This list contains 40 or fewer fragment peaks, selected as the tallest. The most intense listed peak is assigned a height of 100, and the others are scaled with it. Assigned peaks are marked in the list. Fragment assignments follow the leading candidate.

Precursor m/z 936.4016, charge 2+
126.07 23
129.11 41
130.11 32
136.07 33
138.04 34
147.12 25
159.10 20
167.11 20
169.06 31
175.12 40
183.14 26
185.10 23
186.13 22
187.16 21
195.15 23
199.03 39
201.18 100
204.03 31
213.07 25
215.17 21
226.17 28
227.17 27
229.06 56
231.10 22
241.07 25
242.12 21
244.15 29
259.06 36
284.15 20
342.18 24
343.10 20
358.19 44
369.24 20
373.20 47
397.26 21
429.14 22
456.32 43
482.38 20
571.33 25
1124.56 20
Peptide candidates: no confident match
Neutral mass: 1870.789 Da

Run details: Sample species: Mus musculus. Measurements were performed with Orbitrap Fusion Lumos as the instrument. Fragment tolerance: 0.5 m/z.